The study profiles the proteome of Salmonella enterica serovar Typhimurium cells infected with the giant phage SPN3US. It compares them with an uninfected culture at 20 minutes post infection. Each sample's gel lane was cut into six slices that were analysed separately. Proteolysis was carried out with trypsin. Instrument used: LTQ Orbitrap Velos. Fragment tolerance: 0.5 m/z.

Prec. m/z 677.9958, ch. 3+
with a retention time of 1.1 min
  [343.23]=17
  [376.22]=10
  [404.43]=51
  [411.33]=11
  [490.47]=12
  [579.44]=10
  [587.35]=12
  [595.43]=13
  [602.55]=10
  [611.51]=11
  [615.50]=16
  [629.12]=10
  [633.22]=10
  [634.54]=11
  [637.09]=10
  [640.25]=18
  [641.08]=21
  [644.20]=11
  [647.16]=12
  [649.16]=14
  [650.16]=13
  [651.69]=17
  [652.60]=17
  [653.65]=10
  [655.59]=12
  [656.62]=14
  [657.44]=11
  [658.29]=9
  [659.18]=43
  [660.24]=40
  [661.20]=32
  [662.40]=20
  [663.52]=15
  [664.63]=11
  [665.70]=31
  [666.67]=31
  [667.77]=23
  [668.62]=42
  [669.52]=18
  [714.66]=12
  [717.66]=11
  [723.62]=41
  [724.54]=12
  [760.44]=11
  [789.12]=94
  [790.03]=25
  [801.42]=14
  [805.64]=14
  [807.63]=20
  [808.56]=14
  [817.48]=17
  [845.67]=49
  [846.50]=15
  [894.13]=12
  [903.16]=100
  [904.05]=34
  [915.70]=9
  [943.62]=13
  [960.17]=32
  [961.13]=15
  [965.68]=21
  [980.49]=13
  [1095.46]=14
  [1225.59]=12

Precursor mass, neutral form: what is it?
Result 2030.966 Da; calc: (m/z − 1.00728) × 3.

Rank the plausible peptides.
LNDLMESHIGDIRDFEK (99%)

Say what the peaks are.
b3 at 343.23, y6++ at 404.43, y8++ at 490.47, b5 at 587.35, y15+++ at 602.55, y10++ at 615.50, y11++ at 659.18, y12++ at 723.62, y13++ at 789.12, b14++ at 805.64, y6 at 807.63, y6 isotope at 808.56, y14++ at 845.67, y15++ at 903.16, b16++ at 943.62, y16++ at 960.17, b11 at 1225.59

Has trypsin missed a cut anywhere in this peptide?
Yes: after R13 (1 in all).